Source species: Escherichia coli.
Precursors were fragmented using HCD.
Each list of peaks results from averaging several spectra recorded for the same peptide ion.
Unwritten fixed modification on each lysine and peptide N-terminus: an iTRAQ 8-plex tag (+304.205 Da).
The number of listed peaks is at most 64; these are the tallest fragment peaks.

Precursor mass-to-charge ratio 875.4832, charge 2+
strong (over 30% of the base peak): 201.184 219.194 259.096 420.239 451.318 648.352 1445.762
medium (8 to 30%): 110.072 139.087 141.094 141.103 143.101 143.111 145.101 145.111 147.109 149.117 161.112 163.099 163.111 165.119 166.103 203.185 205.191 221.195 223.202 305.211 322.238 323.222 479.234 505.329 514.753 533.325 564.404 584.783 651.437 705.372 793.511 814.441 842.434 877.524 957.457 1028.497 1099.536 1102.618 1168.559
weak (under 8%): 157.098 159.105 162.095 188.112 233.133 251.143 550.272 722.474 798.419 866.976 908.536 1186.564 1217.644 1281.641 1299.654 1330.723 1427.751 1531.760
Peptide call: DIDGHDAASIK (99%)
PTMs: only the fixed ones; Chemical formula: C61[13C]14H124N20[15N]2O25; Backbone bonds with an ion: 10 of 10; Protein match: Transketolase 1 (tktA, P27302); Organism: Escherichia coli; Stretches of unproven order: none
Peaks accounted for: y1 +K at 451.32, y2 +I at 564.40, y3 +S at 651.44, y4 +A at 722.47, y5 +A at 793.51, y6 +D at 908.54, y8 +GH at 1102.62, y9 +D at 1217.64, y10 +I at 1330.72, b1 +D at 420.24, b2 +I at 533.33, b3 +D at 648.35, b4 +G at 705.37, b5 +H at 842.43, b6 +D at 957.46, b6²⁺ at 479.23, b7 +A at 1028.50, b7²⁺ at 514.75, b8 +A at 1099.54, b8²⁺ at 550.27, b9 +S at 1186.56, b10 +I at 1299.65, b9-H2O at 1168.56, b9-H2O²⁺ at 584.78, b10-H2O at 1281.64, a2 at 505.33, a5 at 814.44, prec-NH3²⁺ at 866.98, immonium H at 110.07, whole tag at 305.21